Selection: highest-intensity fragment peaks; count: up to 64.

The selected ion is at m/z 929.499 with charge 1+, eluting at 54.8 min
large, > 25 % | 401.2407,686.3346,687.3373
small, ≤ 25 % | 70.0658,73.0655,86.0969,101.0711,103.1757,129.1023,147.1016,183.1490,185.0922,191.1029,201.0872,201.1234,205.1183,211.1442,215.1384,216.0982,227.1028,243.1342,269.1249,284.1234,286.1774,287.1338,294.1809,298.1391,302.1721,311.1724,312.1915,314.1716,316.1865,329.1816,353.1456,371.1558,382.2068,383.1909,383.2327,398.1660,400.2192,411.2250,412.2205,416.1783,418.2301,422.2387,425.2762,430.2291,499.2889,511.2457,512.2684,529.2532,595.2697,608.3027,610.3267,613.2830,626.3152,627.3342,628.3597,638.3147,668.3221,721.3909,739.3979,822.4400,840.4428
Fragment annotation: 70.07 (Imm-P), 86.10 (Imm-L/I), 101.07 (Imm-Q), 183.15 (int. PL-CO), 191.10 (y2), 201.09 (b2), 201.12 (int. LS), 211.14 (int. PL), 215.14 (int. LT), 216.10 (int. SQ), 243.13 (int. EL), 286.18 (a3), 294.18 (int. PLT-H2O), 311.17 (int. LSQ-H2O), 312.19 (int. PLT), 314.17 (b3), 329.18 (int. LSQ), 383.19 (b4-H2O), 383.23 (y4-H2O), 401.24 (y4), 512.27 (y5-NH3), 608.30 (b6-H2O), 626.32 (b6), 721.39 (b7-H2O), 739.40 (b7), 822.44 (b8-H2O), 840.44 (b8)
Candidate: AELSQPLTA
Chance of being right: 99%
Modifications: none
Monoisotopic mass: 928.4866 Da
Intensity explained: 51%
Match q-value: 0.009
Protein match: Retinoblastoma-binding protein 5 (RBBP5, Q15291)
Taxon: Homo sapiens
Observed mass: 928.492 Da

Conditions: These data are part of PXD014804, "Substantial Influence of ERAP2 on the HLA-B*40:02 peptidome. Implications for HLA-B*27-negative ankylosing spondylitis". The sample was obtained from Homo sapiens. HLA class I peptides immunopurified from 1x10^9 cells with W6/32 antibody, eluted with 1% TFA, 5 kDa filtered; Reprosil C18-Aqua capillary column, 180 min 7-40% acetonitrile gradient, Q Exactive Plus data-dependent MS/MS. Conditions of this sample: strain: HMy2.C1R transfected with HLA-B*40:02; material: B lymphoblastoid cells; extract: HLA class I-bound peptides (W6/32 immunoaffinity, acid elution). No enzymatic digestion preceded the measurement of these peptides. Fragmentation mode: HCD.